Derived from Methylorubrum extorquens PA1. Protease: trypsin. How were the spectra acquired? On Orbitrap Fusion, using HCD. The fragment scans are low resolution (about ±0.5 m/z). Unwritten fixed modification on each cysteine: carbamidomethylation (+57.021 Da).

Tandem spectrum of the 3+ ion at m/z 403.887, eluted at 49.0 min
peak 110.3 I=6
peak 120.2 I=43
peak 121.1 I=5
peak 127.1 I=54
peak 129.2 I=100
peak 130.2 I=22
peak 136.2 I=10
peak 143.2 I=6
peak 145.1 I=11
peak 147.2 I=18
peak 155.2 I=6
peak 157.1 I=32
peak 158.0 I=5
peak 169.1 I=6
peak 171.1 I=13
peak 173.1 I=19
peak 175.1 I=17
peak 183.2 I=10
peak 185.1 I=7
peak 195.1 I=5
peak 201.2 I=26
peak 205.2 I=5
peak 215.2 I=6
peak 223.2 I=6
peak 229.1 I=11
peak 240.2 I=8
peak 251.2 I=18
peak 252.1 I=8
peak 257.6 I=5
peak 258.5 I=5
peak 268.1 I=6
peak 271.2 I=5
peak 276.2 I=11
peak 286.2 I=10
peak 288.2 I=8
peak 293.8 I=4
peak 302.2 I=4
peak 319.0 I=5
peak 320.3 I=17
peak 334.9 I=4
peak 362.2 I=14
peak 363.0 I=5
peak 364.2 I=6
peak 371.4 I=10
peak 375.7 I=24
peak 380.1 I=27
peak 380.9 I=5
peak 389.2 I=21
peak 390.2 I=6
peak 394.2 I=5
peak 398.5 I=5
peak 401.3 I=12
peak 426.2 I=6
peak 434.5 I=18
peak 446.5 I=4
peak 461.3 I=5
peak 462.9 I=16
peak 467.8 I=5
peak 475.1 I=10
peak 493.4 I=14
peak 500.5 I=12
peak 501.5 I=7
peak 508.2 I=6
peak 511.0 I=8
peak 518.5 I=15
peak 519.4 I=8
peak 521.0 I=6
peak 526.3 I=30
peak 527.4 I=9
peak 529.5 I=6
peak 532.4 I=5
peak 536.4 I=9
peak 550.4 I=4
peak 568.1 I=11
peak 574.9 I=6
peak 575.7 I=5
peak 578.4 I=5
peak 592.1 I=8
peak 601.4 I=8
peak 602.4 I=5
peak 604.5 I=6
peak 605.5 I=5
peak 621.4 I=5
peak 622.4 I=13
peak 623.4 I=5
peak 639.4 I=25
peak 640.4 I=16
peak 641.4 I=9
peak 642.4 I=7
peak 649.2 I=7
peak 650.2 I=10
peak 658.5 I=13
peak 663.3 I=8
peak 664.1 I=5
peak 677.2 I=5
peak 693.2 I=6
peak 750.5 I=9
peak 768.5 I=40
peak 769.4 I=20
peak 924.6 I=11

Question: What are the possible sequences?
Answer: GDLGVELHLEK
ID confidence: 99%
Could also be: n/a

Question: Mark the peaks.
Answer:
* 129.2 = y1-H2O
* 768.5 = y6
* 526.3 = y4
* 639.4 = y5
* 389.2 = y3
* 769.4 = y6 iso1
* 173.1 = b2
* 147.2 = y1
* 434.5 = y7 2+
* 320.3 = y5 2+
* 462.9 = y8 2+
* 622.4 = y5-NH3
* 924.6 = y8
* 145.1 = a2
* 276.2 = y2
* 286.2 = b3
* 750.5 = y6-H2O
* 527.4 = y4 iso1
* 390.2 = y3 iso1
* 532.4 = b10 2+
* 623.4 = y5-NH3 iso1
* 467.8 = b9 2+

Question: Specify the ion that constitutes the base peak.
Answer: The annotation at m/z 129.2 is y1-H2O, which stands for the last residue (K), charge 1+ after loss of water.

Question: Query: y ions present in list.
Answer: y1, y2, y3, y4, y5, y6, y7 and y8.